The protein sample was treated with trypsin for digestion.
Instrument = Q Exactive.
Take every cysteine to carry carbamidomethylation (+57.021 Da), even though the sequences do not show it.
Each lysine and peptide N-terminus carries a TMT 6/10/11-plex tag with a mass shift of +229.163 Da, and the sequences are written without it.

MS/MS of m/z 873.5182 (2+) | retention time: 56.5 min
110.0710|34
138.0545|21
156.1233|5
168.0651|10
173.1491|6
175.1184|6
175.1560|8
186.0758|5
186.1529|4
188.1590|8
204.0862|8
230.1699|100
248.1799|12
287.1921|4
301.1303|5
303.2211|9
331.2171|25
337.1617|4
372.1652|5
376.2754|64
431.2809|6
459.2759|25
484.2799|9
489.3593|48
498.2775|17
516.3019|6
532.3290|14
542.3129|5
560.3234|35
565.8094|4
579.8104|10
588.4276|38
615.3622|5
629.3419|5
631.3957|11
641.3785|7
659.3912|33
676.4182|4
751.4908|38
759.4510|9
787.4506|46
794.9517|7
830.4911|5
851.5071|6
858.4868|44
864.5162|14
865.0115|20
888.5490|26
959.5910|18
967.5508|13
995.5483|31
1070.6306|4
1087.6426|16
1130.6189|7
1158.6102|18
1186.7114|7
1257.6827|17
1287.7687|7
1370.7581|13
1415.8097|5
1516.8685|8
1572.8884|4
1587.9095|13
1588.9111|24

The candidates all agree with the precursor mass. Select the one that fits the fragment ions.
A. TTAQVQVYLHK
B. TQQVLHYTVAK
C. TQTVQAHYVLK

Choice C (TQTVQAHYVLK). Count the b and y ions that match: 6 for A, 6 for B and 23 for C.

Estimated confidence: 99%
Peak annotations: whole tag at 230.1699, y1 at 376.2754, y2 at 489.3593, b5 at 787.4506, b6 at 858.4868, y4 at 751.4908, y3 at 588.4276, b3 at 560.3234, imm. H at 110.0710, b4 at 659.3912, b7 at 995.5483, y5 at 888.5490, b1 at 331.2171, b2 at 459.2759, parent-NH3++ at 865.0115, b8 at 1158.6102, y6 at 959.5910, b7++ at 498.2775, b9 at 1257.6827, y7 at 1087.6426, parent-H2O++ at 864.5162, a3 at 532.3290, a7 at 967.5508, b10 at 1370.7581, a4 at 631.3957, b8++ at 579.8104, a5 at 759.4510, a1 at 303.2211, y9 at 1287.7687, y8 at 1186.7114, b4-H2O at 641.3785, a8 at 1130.6189, a2 at 431.2809, AHY internal at 372.1652, HY internal at 301.1303, y10 at 1415.8097, b9++ at 629.3419, b3-H2O at 542.3129, a6 at 830.4911, QAH internal at 337.1617